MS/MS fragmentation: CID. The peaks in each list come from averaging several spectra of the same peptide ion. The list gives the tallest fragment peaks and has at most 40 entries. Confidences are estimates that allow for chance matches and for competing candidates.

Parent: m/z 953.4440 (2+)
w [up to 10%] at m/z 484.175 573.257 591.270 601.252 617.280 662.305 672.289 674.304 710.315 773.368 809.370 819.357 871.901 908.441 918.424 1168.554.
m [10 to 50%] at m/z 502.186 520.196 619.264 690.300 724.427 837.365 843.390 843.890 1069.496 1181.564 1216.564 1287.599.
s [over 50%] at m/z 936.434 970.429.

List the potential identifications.
1) YGPSDVAFVPYGEYWR 0.99

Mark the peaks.
mz,ion
502.186,b5-H2O
520.196,b5
591.270,a6
601.252,b6-H2O
617.280,internal PSDVAF
619.264,b6
662.305,a7
672.289,b7-H2O
690.300,b7
710.315,y5
809.370,a8
819.357,b8-H2O
837.365,b8
843.390,y14++
843.890,y14++ M+1
871.901,y15++
908.441,a9
918.424,b9-H2O
936.434,b9
970.429,y7
1069.496,y8
1216.564,y9
1287.599,y10